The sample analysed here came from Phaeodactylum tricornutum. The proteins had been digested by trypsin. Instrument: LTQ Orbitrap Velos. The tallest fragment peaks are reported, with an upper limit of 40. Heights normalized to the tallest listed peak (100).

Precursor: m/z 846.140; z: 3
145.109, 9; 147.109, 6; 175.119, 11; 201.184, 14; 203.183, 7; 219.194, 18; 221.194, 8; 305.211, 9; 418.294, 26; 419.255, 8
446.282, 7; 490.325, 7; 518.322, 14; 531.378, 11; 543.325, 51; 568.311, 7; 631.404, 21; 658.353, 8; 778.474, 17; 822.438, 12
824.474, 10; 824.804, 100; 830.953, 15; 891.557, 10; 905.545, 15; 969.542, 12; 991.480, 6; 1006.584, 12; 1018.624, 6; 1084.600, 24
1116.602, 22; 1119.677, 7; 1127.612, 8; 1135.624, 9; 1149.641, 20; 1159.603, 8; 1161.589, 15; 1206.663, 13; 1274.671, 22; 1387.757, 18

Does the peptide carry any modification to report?
Yes, the peptide bears an iTRAQ 8-plex tag on the N-terminus, oxidation on M14 and an iTRAQ 8-plex tag on K17.

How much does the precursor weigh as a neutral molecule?
With 1.00728 as the proton mass, (m/z − 1.00728) × 3 = 2535.398 Da.

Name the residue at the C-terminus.
The residue is arginine (R).

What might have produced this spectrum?
[+304.2054]-GGVLFIDEAFTLGM[+15.9949]ASK[+304.2054]R - very strong, 99%

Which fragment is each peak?
175.119 -> y1 | 305.211 -> whole tag | 419.255 -> b2 | 490.325 -> a3 | 518.322 -> b3 | 631.404 -> b4 | 778.474 -> b5 | 824.804 -> precursor-CH4SO³⁺ | 891.557 -> b6 | 905.545 -> y6-CH4SO | 969.542 -> y6 | 1006.584 -> b7 | 1018.624 -> y7-CH4SO | 1119.677 -> y8-CH4SO | 1135.624 -> b8 | 1206.663 -> b9

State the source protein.
AAA+ ATPase domain-containing protein (PTTT1_LOCUS54, A0A8J9WY71), residues 128 to 145.

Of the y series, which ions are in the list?
y1 and y6.

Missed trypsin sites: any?
Yes; the enzyme missed 1, after K17.